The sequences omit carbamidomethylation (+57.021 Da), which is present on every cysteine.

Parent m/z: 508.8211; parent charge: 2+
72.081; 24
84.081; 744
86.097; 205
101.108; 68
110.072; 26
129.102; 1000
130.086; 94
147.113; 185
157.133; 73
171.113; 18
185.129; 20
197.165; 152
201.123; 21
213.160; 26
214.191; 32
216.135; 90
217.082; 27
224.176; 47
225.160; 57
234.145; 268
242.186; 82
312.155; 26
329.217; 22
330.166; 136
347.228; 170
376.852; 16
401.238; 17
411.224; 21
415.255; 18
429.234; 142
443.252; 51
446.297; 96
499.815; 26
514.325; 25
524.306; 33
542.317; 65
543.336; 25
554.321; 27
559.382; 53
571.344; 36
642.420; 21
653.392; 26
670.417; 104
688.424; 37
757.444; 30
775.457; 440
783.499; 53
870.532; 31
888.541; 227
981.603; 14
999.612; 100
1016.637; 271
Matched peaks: 147.113 -> y1 +K; 234.145 -> y2 +S; 347.228 -> y3 +L; 446.297 -> y4 +V; 559.382 -> y5 +I; 688.424 -> y6 +E; 775.457 -> y7 +S; 888.541 -> y8 +L; 242.186 -> b2 +KL; 329.217 -> b3 +S; 571.344 -> b5 +EI; 670.417 -> b6 +V; 783.499 -> b7 +L; 870.532 -> b8 +S; 129.102 -> y1-H2O; 130.086 -> y1-NH3; 216.135 -> y2-H2O; 757.444 -> y7-H2O; 224.176 -> b2-H2O; 225.160 -> b2-NH3; 554.321 -> b5-NH3; 653.392 -> b6-NH3; 101.108 -> a1; 214.191 -> a2; 642.420 -> a6; 499.815 -> parent-H2O++; 1016.637 -> parent; 201.123 -> internal LS; 213.160 -> internal IV; 217.082 -> internal SE; 312.155 -> internal LSE-H2O; 330.166 -> internal LSE; 429.234 -> internal SEIV; 443.252 -> internal LSEI; 72.081 -> imm V; 84.081 -> imm K-NH3; 86.097 -> imm L/I
Proposed peptide: KLSEIVLSK
ID confidence: very high, 99%
PTMs: none
Molecular formula: C46H85N11O14
Monoisotopic mass: 1015.6277 Da
Explained intensity: 89%
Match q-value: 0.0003
Measured neutral mass: 1015.628 Da
Order not shown by the fragments: none

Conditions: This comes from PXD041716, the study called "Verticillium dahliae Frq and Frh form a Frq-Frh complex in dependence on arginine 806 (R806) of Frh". The sample was sourced from Verticillium dahliae JR2. The study tests whether the clock proteins Frq and Frh of the plant pathogenic fungus Verticillium dahliae form a complex, and whether this depends on arginine 806 of Frh. GFP pull-downs from strains expressing Frh-GFP or Frh(R806H)-GFP were compared with a wild-type control carrying free GFP, in three biological replicates. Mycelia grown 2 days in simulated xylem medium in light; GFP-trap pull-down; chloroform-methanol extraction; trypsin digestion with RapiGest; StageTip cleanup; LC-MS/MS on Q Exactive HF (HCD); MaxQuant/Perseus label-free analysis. Recorded for this sample: strain: JR2; material: mycelium; medium: simulated xylem medium; time: 2 days; extract: GFP pull-down eluate. Proteins were cut into peptides with trypsin. Instrument | Q Exactive HF. Fragments with a clear isotope pattern were recalculated as singly charged ions.